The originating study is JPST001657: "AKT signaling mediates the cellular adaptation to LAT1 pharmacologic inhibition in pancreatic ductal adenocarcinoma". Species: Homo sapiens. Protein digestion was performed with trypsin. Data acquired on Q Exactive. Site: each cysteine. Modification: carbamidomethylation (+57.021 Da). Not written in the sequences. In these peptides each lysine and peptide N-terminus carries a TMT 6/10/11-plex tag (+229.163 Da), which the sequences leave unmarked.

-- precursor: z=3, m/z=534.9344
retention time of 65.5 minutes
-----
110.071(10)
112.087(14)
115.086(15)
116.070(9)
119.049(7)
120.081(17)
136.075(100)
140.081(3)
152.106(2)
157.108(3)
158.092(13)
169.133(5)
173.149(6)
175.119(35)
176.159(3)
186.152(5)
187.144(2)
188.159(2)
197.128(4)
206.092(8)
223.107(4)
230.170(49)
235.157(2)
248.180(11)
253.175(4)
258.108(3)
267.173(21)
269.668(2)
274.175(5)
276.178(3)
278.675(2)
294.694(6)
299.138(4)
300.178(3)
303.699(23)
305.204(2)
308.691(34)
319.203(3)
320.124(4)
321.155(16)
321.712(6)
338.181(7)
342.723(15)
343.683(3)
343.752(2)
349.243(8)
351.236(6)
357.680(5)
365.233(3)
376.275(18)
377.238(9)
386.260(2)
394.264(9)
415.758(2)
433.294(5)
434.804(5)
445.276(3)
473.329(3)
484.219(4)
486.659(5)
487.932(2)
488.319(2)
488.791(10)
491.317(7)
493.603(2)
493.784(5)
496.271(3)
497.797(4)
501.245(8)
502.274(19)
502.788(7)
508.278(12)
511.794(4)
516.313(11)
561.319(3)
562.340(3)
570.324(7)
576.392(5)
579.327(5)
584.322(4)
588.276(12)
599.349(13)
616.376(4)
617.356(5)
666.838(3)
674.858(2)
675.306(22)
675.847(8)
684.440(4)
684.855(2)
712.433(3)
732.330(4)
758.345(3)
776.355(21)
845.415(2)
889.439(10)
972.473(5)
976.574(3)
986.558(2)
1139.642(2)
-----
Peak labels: 175.119 [y1 +R] | 338.181 [y2 +Y] | 501.245 [y3 +Y] | 588.276 [y4 +S] | 675.306 [y5 +S] | 776.355 [y6 +T] | 889.439 [y7 +I] | 377.238 [b1 +F] | 267.173 [b2++ +R] | 357.680 [b3++ +T[Phospho]] | 157.108 [y1-H2O] | 158.092 [y1-NH3] | 321.155 [y2-NH3] | 484.219 [y3-NH3] | 758.345 [y6-H2O] | 972.473 [y8-H3PO4] | 516.313 [b2-NH3] | 616.376 [b3-H3PO4] | 308.691 [b3-H3PO4++] | 365.233 [b4-H3PO4++] | 415.758 [b5-H3PO4++] | 502.788 [b7-H3PO4++] | 584.322 [b8-H3PO4++] | 349.243 [a1] | 502.274 [parent-H3PO4+++] | 112.087 [imm. R-NH3] | 120.081 [imm. F] | 136.075 [imm. Y] | 230.170 [cleaved tag]
Candidate: FRT[Phospho]ITSSYYR
Conf.: 99%
Calculated mass: 1601.7806 Da
Share of listed intensity explained: 56%
Order not shown by the fragments: none